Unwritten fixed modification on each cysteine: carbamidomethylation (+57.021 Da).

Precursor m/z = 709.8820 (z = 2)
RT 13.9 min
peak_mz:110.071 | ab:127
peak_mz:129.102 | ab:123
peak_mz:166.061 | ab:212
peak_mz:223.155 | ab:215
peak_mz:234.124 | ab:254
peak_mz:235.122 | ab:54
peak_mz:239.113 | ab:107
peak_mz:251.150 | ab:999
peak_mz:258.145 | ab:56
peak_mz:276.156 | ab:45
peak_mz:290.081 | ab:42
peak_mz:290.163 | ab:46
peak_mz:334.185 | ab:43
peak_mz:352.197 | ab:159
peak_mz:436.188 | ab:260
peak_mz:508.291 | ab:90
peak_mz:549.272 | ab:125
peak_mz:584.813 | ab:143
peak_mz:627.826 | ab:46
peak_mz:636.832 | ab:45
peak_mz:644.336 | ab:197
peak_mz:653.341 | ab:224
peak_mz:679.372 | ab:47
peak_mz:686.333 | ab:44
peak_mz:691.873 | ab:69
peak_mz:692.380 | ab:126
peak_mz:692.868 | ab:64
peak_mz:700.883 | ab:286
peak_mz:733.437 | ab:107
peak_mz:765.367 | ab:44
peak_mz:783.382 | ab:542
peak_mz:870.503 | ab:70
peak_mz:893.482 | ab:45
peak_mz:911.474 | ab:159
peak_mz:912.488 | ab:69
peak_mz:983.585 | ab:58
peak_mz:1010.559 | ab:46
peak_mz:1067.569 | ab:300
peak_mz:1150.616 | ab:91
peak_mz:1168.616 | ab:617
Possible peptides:
* LHTGVKPHICEK [0.99]
Chemical formula: C62H103N19O17S
Calculated mass: 1417.7500 Da
Explained intensity: 85%
Bonds covered: 11 of 11
Precursor neutral mass: 1417.749 Da
Annotated peaks: 110.071 -> imm(H), 129.102 -> y1-H2O, 223.155 -> a2, 239.113 -> internal-HT, 251.150 -> b2, 258.145 -> y2-H2O, 276.156 -> y2, 290.081 -> internal-CE, 334.185 -> b3-H2O, 352.197 -> b3, 436.188 -> y3, 508.291 -> b5, 549.272 -> y4, 584.813 -> y10^2, 627.826 -> b11-H2O^2, 636.832 -> b11^2, 644.336 -> y11-H2O^2, 653.341 -> y11^2, 686.333 -> y5, 700.883 -> prec-H2O^2, 733.437 -> b7, 765.367 -> y6-H2O, 783.382 -> y6, 870.503 -> b8, 893.482 -> y7-H2O, 911.474 -> y7, 983.585 -> b9, 1010.559 -> y8, 1067.569 -> y9, 1150.616 -> y10-H2O, 1168.616 -> y10

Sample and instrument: Sample details: run type: standard. Fragmentation was carried out by HCD. Source: synthetic peptides.